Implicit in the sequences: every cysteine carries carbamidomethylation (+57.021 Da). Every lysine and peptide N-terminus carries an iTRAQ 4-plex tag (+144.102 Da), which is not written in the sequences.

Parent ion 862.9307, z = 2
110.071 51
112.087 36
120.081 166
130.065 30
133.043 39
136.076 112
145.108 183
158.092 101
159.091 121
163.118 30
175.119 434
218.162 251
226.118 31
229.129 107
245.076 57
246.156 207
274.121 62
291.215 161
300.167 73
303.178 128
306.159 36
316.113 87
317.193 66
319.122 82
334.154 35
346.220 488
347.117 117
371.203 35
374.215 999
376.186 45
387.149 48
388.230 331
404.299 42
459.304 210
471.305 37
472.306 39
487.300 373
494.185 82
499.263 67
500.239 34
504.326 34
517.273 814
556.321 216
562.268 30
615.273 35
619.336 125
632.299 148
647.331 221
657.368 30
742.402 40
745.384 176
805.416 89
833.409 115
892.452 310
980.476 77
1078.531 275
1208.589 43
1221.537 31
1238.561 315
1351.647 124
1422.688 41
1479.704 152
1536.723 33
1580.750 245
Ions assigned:
mz,ion
175.119,y1+
317.193,y3+
388.230,y4+
517.273,y5+
632.299,y6+
745.384,y7+
892.452,y8+
1078.531,y9+
1238.561,y10+
1351.647,y11+
1422.688,y12+
246.156,b1+
303.178,b2+
374.215,b3+
487.300,b4+
647.331,b5+
833.409,b6+
980.476,b7+
1208.589,b9+
1479.704,b12+
158.092,y1-NH3+
229.129,y2-NH3+
300.167,y3-NH3+
371.203,y4-NH3+
499.263,y5-H2O+
615.273,y6-NH3+
1221.537,y10-NH3+
218.162,a1+
346.220,a3+
459.304,a4+
619.336,a5+
805.416,a6+
245.076,int(DE)
274.121,int(LC)
306.159,int(WF-CO)
316.113,int(DEA)
319.122,int(CW-CO)
334.154,int(WF)
347.117,int(CW)
376.186,int(FLD)
387.149,int(DEAA)
494.185,int(CWF)
562.268,int(WFLD)
112.087,immonium R-NH3
120.081,immonium F
133.043,immonium C(cam)
159.091,immonium W
145.108,cleaved tag
Interpretation: TGALCWFLDEAAAR, 99%
Monoisotopic mass: 1723.8474 Da
Precursor mass error: -0.3 ppm
Intensity explained: 88%
Bonds covered: 13 of 13
Observed mass: 1723.847 Da

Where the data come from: The sample originates from Mus musculus. Conditions of this sample: material: sperm; itraq mix: Cmtm4 knockout and wild type. The proteins underwent trypsin digestion. The data come from Q Exactive.